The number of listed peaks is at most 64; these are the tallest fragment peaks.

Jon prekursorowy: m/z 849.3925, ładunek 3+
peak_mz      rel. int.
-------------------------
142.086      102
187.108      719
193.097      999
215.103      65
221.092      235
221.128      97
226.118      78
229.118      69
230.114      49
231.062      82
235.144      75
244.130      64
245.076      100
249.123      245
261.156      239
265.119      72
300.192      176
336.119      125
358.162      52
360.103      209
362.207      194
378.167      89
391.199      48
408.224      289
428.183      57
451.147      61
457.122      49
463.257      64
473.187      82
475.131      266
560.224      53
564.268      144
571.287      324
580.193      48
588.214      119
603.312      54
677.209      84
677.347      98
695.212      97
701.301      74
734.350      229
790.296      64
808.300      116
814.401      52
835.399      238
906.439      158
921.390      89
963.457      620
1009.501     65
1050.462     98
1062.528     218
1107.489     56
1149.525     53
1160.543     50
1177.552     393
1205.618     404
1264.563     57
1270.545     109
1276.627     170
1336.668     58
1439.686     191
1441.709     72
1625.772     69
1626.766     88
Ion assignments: 187.108 internal VD-CO; 193.097 a2; 215.103 internal VD; 221.092 b2; 229.118 internal DI; 230.114 internal GAT; 231.062 internal DD; 244.130 y2-NH3; 245.076 internal DE; 261.156 y2; 265.119 internal TY; 300.192 internal LK(+58.01); 336.119 b3; 358.162 internal EDI; 360.103 internal DDE; 378.167 internal YVD; 391.199 y3-NH3; 408.224 y3; 428.183 internal TYY; 451.147 b4; 463.257 internal LK(+58.01)Y; 473.187 internal DEDI; 475.131 internal DDED; 564.268 internal K(+58.01)YVD; 571.287 y4; 580.193 b5; 677.209 b6-H2O; 695.212 b6; 734.350 y5; 790.296 b7-H2O; 808.300 b7; 835.399 y6; 906.439 y7; 921.390 b8; 963.457 y8; 1062.528 y9; 1107.489 b9; 1177.552 y10; 1270.545 b10; 1276.627 y11; 1439.686 y12; 1625.772 y13; 1626.766 y13+i
ID: GYDDEDILK(+58.01)YVDVGATYYFNK
Assignment confidence: moderate

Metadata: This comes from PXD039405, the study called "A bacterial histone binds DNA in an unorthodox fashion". The digest was prepared with trypsin. How were the ions fragmented? By HCD.